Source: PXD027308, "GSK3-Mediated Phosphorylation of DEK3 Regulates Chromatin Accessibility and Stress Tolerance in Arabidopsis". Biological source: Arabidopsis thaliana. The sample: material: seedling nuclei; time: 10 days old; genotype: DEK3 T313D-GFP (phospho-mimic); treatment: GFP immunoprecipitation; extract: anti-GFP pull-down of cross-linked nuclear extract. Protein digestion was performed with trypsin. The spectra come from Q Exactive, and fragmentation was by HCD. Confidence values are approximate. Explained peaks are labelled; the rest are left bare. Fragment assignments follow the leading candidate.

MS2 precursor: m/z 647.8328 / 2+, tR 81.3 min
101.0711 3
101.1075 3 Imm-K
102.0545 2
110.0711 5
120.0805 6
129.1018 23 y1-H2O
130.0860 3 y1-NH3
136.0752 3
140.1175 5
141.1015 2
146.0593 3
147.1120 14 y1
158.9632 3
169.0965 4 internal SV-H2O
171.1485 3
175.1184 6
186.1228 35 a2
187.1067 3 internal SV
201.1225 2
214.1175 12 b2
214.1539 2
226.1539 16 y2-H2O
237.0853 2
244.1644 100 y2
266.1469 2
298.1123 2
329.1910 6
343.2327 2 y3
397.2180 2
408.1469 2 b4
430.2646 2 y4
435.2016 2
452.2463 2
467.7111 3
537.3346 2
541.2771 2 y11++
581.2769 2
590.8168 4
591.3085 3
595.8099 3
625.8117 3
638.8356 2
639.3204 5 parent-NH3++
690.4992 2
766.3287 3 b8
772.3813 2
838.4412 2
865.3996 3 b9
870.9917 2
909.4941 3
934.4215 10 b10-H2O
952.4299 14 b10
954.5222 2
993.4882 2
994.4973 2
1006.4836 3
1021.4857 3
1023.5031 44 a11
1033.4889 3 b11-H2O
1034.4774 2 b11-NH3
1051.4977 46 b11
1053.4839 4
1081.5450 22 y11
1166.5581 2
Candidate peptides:
* NVGDATSVVSVPK and a sodium ion in place of a proton (+21.982 Da), position not fixed by the fragments | 0.90
Measured neutral mass: 1293.651 Da